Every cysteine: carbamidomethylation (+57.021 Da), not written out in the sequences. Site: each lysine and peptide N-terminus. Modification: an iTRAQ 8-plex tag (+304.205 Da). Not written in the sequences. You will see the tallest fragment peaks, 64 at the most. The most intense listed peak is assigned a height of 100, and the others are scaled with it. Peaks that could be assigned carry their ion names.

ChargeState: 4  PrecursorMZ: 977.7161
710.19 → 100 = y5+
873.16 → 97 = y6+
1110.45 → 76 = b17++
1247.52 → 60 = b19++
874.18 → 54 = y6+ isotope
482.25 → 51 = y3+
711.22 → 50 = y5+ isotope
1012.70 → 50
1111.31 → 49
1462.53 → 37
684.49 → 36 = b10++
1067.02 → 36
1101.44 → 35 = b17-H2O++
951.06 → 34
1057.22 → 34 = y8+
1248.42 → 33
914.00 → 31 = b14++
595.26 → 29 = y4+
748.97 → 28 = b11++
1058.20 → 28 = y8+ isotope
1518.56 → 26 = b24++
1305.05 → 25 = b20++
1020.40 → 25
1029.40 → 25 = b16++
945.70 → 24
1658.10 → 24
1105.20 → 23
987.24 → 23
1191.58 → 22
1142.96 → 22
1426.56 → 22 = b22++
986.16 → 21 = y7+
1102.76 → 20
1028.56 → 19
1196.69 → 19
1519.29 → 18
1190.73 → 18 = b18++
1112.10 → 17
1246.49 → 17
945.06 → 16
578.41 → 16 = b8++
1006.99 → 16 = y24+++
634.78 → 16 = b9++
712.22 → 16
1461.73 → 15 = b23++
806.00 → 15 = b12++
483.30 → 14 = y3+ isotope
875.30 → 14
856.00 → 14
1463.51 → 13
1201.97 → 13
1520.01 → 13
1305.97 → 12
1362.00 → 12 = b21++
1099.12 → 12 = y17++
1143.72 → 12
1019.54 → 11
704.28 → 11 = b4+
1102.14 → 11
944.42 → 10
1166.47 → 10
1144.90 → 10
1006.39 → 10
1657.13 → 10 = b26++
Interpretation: NATLSVHQLVENTDETYCIDNEALYDICFR
P(correct): 99%
Close rivals: -
Elemental formula: C161[13C]7H259N44[15N]O58S2; Calculated monoisotopic mass: 3906.8347 Da; Explained intensity: 59%; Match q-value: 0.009; Peptide ends: one end was not made by the enzyme

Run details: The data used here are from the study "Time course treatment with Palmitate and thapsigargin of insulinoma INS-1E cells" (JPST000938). Derived from Rattus rattus. Experimental condition: material: INS-1E insulinoma cells; strain: INS-1E. Enzymatic digestion was performed using trypsin. Precursors were fragmented using CID; instrument: LTQ Orbitrap Velos. Fragment masses are of low resolution, good to about 0.5 m/z.